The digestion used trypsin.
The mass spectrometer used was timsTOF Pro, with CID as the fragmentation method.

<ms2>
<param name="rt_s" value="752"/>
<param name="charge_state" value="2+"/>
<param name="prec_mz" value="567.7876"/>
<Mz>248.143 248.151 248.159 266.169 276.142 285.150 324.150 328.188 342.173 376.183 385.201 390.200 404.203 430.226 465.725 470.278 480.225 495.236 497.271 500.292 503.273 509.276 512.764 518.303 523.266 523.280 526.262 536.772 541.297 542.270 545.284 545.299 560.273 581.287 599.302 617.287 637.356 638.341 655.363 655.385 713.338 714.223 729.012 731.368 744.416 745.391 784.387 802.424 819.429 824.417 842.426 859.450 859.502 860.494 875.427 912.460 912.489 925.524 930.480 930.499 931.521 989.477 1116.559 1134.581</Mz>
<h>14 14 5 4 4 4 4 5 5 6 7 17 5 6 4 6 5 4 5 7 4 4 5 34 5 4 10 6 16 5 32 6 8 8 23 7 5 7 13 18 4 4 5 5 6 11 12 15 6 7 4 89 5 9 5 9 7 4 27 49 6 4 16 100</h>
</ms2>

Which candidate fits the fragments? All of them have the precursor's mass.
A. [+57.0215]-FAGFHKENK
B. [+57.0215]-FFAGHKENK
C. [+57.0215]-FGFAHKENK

A fits best. b and y ions matched in the spectrum: 10 for A, 7 for B and 7 for C.

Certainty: highly likely
Annotation: prec = 1134.58; y7 = 859.45; y4 = 518.30; y8 = 930.48; y3 = 390.20; y6 = 802.42; a2 = 248.14; y5 = 655.36; b6 = 745.39; y8-H2O = 912.46; y5-NH3 = 638.34; b5 = 617.29; y4-H2O = 500.29; y7 2+ = 430.23; b4 = 480.23; y5 2+ = 328.19; y5-H2O = 637.36; y7-NH3 = 842.43